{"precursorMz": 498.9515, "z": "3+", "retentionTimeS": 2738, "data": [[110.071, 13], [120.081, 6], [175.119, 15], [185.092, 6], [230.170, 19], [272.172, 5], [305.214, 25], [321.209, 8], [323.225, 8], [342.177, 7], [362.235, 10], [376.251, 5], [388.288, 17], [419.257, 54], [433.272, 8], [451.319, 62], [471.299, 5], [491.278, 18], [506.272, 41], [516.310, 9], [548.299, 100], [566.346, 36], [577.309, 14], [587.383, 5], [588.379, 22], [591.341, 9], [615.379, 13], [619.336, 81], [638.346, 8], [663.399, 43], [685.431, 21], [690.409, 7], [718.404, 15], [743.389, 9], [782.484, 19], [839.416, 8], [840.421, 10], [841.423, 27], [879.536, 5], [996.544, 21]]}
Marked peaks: y1 at 451.32, y2 at 566.35, y3 at 663.40, b1 at 362.24, b2 at 433.27, b3 at 548.30, b4 at 619.34, b5 at 718.40, a4 at 591.34, a5 at 690.41, tag ion at 305.21
Best hit: [+304.2071]-GAN[+0.9840]AVNPDK[+304.2071] [99%]
Formula: C52[13C]14H109N13[15N]4O21; Monoisotopic mass: 1493.8335 Da; Bond coverage: 8 of 8; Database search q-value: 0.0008; Order not fixed by the main ion series: none

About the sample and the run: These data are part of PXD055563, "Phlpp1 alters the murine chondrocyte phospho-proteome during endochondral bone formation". The sample was obtained from Mus musculus. Sample details: material: chondrocytes; extract: total protein (unenriched); fraction: 09. enzyme=trypsin. The spectra were recorded on Orbitrap Fusion Lumos.